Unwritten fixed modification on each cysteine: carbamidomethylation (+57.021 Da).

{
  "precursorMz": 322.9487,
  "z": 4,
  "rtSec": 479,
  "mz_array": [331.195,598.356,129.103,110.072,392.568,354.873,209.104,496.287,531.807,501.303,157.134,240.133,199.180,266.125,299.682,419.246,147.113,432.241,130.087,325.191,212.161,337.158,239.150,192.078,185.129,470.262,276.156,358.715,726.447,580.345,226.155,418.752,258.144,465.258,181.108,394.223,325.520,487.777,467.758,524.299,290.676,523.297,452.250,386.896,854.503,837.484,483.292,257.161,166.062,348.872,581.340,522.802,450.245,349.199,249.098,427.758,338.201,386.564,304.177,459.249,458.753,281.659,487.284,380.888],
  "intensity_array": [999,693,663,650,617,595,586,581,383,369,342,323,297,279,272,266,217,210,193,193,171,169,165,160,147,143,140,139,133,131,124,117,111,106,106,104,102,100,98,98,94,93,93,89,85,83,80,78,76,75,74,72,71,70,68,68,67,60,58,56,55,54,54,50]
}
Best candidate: LLAHQKPPKEK
Est. probability: 99%
Alternative assignments: none
Modifications: none
Precursor mass error: -0.5 ppm
Bonds covered: 9 of 10
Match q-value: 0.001
Protein: ATP-dependent 6-phosphofructokinase, liver type (PFKL, P17858)
Location: 387-397
Species: Homo sapiens
Measured neutral mass: 1287.766 Da
Residues the ladder does not order: P8-K9
Annotated peaks: 110.072 [Imm-H], 129.103 [y1-H2O], 130.087 [y1-NH3], 147.113 [y1], 157.134 [internal-LA-CO], 181.108 [internal-AH-CO], 185.129 [internal-LA], 199.180 [a2], 209.104 [internal-AH], 226.155 [internal-KP], 257.161 [internal-QK], 258.144 [y2-H2O], 266.125 [internal-HQ], 276.156 [y2], 290.676 [y5-H2O(2+)], 299.682 [y5(2+)], 331.195 [y8(3+)], 354.873 [y9(3+)], 392.568 [y10(3+)], 418.752 [y7-H2O(2+)], 419.246 [y7-NH3(2+)], 427.758 [y7(2+)], 450.245 [internal-LAHQ], 452.250 [internal-PPKE], 465.258 [internal-AHQK], 483.292 [y4-H2O], 487.284 [y8-H2O(2+)], 487.777 [y8-NH3(2+)], 496.287 [y8(2+)], 501.303 [y4], 522.802 [y9-H2O(2+)], 523.297 [y9-NH3(2+)], 531.807 [y9(2+)], 580.345 [y5-H2O], 598.356 [y5], 726.447 [y6], 837.484 [y7-NH3], 854.503 [y7]

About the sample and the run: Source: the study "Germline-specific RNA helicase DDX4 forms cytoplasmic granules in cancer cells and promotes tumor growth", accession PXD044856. Organism(s): Homo sapiens. Conditions of this sample: treatment: control IgG immunoprecipitation; extract: immunoprecipitate. Protein cleavage by trypsin. Peptides were fragmented with HCD and the spectra were recorded on LTQ Orbitrap Elite.